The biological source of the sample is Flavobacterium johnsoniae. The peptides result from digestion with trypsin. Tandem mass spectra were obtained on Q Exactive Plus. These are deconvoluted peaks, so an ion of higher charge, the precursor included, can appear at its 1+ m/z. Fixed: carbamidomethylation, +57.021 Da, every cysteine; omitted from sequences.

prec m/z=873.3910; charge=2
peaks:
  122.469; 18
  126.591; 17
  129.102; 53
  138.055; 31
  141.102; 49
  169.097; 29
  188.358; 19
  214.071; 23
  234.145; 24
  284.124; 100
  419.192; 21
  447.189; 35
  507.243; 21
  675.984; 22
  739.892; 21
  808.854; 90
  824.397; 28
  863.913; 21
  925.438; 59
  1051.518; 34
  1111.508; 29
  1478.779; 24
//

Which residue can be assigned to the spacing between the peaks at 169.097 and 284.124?
The distance between the peaks is 115.027, which fits the residue mass of aspartate (D), 115.027.

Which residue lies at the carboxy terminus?
K = lysine.

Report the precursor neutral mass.
1744.767 Da, the result of (m/z minus 1.00728) times 2.

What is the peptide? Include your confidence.
PADYSTWTSNQNFSK
Est. probability: 99%

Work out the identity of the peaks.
[(129.102, "y1-H2O"), (141.102, "a2"), (169.097, "b2"), (234.145, "y2"), (284.124, "b3"), (419.192, "a4"), (447.189, "b4"), (824.397, "y7"), (925.438, "y8"), (1111.508, "y9")]

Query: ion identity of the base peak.
m/z 284.124 corresponds to b3, i.e. the first 3 residues (PAD), charge 1+.

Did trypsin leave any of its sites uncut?
No.